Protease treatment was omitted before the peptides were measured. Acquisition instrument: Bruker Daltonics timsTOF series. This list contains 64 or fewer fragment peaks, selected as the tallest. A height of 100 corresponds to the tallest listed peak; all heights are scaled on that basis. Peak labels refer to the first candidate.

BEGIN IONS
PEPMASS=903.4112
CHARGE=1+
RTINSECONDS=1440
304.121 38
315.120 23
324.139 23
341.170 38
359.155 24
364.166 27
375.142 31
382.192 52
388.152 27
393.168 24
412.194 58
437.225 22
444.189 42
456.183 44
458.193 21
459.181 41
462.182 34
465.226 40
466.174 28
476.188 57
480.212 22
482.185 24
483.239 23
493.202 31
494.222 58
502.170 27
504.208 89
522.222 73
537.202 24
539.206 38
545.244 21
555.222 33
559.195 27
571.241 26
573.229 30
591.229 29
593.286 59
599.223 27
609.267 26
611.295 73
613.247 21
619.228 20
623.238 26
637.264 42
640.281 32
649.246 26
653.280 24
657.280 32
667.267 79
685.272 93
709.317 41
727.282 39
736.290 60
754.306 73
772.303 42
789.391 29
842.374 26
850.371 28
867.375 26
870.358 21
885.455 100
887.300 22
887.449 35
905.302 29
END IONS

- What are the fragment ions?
  y3 +YSL: 382.192
y4 +T: 483.239
y6 +AG: 611.295
b6: 685.272
b7 +S: 772.303
y4-H2O: 465.226
y6-H2O: 593.286
b5-H2O: 504.208
b6-H2O: 667.267
a6: 657.280
internal EAGT: 359.155
internal AGTY: 393.168

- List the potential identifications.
    YEAGTYSL (probable)

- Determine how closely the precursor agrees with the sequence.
  The theoretical m/z is 903.4094, which gives an error of +1.9 ppm.

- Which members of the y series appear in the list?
  y3, y4 and y6.